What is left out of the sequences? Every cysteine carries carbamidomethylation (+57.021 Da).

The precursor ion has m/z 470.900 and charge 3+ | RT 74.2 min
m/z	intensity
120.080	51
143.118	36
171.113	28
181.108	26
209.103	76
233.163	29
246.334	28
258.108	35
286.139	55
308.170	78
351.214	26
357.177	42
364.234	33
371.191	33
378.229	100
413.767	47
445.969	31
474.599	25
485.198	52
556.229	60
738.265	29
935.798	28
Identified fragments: 143.118 a2+; 171.113 b2+; 258.108 internal ADA; 286.139 b3+; 308.170 internal VAH; 357.177 b4+; 371.191 internal ADAL; 485.198 y4+; 556.229 y5+
Candidates, best first:
1) VADALTNAVAHVDD: 90%
Chemical formula: C59H95N17O23
Calculated mass: 1409.6787 Da
Explained intensity: 44%
Backbone bonds with an ion: 5 of 13
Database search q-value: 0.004
Residues the ladder does not order: V1-A2, L5-V9, H11-D14

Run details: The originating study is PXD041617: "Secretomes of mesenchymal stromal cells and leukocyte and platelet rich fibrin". Organism(s): Homo sapiens. Sample details: material: L-PRF conditioned medium; extract: conditioned medium, 3 kDa ultrafiltration. Protein digestion was performed with trypsin. Acquisition details: instrument LTQ Orbitrap Elite, fragmentation HCD.